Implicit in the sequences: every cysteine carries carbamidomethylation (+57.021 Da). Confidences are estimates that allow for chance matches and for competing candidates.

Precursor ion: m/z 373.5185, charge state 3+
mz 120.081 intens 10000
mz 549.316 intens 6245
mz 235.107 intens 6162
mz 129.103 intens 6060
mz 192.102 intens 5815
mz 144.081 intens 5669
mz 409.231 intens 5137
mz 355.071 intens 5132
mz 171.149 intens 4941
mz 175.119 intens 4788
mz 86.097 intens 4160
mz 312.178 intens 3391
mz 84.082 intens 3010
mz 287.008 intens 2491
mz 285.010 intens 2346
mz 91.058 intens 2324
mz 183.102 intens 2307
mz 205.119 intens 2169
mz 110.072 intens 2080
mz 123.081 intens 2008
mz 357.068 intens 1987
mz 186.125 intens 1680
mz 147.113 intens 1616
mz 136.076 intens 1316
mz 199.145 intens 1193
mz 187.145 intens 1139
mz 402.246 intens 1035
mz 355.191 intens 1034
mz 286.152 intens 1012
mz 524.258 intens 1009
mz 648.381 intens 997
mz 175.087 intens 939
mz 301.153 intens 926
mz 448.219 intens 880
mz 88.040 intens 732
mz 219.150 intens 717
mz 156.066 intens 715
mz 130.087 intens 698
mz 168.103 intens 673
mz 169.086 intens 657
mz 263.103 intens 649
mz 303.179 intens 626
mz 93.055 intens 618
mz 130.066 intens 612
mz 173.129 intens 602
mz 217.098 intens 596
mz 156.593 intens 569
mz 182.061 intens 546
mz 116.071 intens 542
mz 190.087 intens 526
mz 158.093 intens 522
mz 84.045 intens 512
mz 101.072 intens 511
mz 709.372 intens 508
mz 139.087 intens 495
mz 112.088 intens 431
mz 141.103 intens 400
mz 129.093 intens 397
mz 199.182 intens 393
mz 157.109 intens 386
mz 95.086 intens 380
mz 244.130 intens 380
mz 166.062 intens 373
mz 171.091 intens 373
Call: DFFGKDPHR
P(correct): 99%
Formula: C51H71N15O14 | Theoretical neutral mass: 1117.5305 Da | Mass error: +2.8 ppm | Backbone bonds with an ion: 6 of 8 | Source protein: Chaperone protein DnaK (dnaK, A0A0K2GDF1) | Taxon: Nitrospira moscoviensis | Neutral mass: 1117.534 Da | Stretches of unproven order: D1-F2, G4-K5
Peak identities: {"84.082": "imm(K-NH3)", "88.040": "a1", "110.072": "imm(H)", "112.088": "imm(R-NH3)", "120.081": "imm(F)", "156.593": "y2²⁺", "157.109": "y1-H2O", "158.093": "y1-NH3", "175.119": "y1", "205.119": "y3²⁺", "235.107": "a2", "263.103": "b2", "286.152": "y7³⁺", "301.153": "int GKD", "312.178": "y2", "355.191": "y6²⁺", "409.231": "y3", "448.219": "int FGKD", "524.258": "y4", "709.372": "y6"}

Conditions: Species sampled: Nitrospira moscoviensis. Sample details: strain: M-1; genome: NZ_CP011801.1; material: cells; medium: NOB mineral salts medium with nitrite; setting: membrane bioreactor, steady state; extract: membrane protein fraction (DDM solubilised). The digesting enzyme was trypsin. Instrument used: Q Exactive.